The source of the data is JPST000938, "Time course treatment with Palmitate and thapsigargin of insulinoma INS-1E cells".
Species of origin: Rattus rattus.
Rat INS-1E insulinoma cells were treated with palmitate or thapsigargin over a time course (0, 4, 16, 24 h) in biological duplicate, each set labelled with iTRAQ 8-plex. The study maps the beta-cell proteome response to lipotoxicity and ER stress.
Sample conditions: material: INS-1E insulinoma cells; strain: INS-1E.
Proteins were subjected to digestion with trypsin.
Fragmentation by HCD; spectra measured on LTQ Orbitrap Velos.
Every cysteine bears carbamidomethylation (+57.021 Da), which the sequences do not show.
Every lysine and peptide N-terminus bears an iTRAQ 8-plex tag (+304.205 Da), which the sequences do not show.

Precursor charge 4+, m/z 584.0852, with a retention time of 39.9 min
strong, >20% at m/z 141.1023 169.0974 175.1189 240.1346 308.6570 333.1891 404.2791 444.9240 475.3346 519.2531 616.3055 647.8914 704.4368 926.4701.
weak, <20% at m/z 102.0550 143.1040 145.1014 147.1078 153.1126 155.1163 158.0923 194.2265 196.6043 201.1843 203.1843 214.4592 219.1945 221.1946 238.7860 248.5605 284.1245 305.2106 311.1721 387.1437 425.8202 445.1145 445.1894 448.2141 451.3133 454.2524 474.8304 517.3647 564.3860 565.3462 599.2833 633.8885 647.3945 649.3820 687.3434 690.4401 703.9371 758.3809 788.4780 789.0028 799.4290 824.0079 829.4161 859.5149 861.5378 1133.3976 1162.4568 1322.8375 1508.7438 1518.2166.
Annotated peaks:
175.1189,y1+
333.1891,y3+
448.2141,y4+
519.2531,y5+
616.3055,y6+
308.6570,y6++
687.3434,y7+
758.3809,y8+
829.4161,y9+
926.4701,y10+
404.2791,b1+
517.3647,b2+
475.3346,b3++
647.8914,b6++
704.4368,b7++
788.4780,b9++
824.0079,b10++
859.5149,b11++
158.0923,y1-NH3+
599.2833,y6-NH3+
141.1023,int(PA-CO)
169.0974,int(PA)
240.1346,int(PAA)
284.1245,int(PAD)
311.1721,int(PAAA)
649.3820,int(KTD)
102.0550,imm. E
305.2106,whole tag
Proposed peptide: VIKTDELPAAAPADSAR
Confidence in the match: 99%
Mods: only the fixed ones
Explained intensity: 71%
Bond coverage: 13 of 16
Observed mass: 2332.312 Da
Order not fixed by the main ion series: T4-E6, S15-A16